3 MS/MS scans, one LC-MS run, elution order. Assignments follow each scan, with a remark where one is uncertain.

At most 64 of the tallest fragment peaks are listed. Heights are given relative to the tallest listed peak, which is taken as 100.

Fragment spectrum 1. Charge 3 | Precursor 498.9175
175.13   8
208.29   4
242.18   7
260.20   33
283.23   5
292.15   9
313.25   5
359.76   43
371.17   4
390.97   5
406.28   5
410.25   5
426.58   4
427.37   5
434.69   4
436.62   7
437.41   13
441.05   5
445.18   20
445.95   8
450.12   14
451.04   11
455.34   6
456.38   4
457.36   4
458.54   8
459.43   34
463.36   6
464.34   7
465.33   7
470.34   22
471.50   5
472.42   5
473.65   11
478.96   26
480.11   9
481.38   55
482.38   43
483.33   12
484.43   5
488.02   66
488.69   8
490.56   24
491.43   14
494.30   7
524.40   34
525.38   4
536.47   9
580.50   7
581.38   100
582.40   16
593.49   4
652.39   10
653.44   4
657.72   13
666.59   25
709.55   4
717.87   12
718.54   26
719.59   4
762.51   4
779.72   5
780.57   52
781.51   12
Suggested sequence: unassigned

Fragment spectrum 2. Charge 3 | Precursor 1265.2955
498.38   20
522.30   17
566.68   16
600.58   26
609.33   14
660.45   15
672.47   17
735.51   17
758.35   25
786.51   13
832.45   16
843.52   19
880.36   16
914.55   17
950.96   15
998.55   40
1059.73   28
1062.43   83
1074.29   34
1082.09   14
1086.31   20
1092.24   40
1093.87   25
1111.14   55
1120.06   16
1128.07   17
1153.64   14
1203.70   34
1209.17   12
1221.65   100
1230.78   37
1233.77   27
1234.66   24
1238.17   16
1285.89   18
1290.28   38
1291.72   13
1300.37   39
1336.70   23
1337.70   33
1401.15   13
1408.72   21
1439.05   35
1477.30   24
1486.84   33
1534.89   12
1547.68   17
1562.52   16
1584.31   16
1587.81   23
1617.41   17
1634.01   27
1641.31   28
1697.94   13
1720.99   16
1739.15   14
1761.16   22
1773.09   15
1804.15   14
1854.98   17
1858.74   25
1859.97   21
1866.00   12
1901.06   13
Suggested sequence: none found

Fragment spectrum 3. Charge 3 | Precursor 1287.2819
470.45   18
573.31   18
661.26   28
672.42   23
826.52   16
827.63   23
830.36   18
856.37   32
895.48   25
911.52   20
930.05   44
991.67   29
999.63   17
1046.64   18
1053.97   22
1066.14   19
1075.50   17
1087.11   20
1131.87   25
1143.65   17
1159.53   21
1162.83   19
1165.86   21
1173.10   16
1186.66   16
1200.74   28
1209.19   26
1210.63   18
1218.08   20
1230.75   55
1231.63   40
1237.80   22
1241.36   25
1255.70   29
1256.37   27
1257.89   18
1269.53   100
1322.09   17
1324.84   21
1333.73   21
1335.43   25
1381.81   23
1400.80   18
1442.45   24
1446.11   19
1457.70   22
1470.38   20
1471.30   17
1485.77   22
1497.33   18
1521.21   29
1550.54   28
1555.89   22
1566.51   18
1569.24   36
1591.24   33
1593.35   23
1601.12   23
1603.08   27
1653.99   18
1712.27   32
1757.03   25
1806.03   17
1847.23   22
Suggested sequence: no peptide assigned

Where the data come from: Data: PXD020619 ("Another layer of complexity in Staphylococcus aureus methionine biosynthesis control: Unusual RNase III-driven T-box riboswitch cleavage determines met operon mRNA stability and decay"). The sample originates from Staphylococcus aureus subsp. aureus str. Newman. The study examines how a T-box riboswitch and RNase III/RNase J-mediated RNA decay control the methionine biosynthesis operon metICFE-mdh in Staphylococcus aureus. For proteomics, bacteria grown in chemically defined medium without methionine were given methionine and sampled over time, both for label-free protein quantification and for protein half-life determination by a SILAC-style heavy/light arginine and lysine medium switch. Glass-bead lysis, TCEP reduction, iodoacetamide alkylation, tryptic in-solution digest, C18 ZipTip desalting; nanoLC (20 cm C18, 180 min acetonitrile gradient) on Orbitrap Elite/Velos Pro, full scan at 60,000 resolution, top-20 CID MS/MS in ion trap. The enzyme used for digestion was trypsin. Dissociation method: CID. Fragments were measured at unit resolution, so match them within 0.5 m/z.